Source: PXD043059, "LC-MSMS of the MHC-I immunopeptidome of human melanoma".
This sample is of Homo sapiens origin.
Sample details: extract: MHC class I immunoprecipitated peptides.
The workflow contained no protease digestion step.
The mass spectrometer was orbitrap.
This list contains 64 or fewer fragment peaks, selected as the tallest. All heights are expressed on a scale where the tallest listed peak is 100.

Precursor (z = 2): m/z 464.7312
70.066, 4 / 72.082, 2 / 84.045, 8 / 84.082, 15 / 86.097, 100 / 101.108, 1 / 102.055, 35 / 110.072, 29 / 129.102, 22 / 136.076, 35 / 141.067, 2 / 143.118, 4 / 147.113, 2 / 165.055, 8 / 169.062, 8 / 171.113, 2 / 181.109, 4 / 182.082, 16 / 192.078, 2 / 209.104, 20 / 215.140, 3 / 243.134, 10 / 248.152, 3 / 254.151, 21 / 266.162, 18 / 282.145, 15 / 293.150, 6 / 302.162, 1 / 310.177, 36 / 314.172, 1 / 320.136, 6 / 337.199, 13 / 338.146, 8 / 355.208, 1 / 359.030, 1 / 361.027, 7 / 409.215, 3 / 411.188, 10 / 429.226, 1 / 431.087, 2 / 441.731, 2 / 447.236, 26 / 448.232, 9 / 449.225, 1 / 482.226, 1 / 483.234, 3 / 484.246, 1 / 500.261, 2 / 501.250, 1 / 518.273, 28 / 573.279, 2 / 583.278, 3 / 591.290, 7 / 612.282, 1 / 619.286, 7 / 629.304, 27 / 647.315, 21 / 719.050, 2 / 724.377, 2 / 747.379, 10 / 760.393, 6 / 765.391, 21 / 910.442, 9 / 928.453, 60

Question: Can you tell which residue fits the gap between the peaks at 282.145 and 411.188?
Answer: A residue mass of 129.043, that of glutamate (E), matches the observed gap of 129.043.

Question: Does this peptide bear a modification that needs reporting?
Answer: Yes, it carries cyclisation to pyroglutamate on the N-terminus.

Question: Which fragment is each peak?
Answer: {"a1": 84.045, "K-NH3 immonium": 84.082, "L/I immonium": 86.097, "K immonium": 101.108, "E immonium": 102.055, "H immonium": 110.072, "Y immonium": 136.076, "a2": 141.067, "int GL-CO": 143.118, "b2": 169.062, "int GL": 171.113, "int AH-CO": 181.109, "y1": 182.082, "int AH": 209.104, "int LE-CO": 215.140, "int LE": 243.134, "a3": 254.151, "int HK": 266.162, "b3": 282.145, "y2-NH3": 293.150, "y2": 310.177, "int LEA": 314.172, "int EAH-H2O": 320.136, "int AHK": 337.199, "int EAH": 338.146, "y7²⁺": 409.215, "b4": 411.188, "y3-H2O": 429.226, "y3": 447.236, "b5": 482.226, "y4-H2O": 500.261, "y4-NH3": 501.250, "y4": 518.273, "a6": 591.290, "b6": 619.286, "y5-H2O": 629.304, "y5": 647.315, "b7": 747.379, "precursor": 928.453}

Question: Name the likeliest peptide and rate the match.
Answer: [-17.0265]-QGLEAHKY
Confidence: very strong, 99%

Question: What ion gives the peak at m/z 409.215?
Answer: m/z 409.215 corresponds to y7²⁺, i.e. the last 7 residues (GLEAHKY), charge 2+.

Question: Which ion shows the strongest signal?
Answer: m/z 86.097 is identified as L/I immonium, representing the immonium ion of leucine or isoleucine.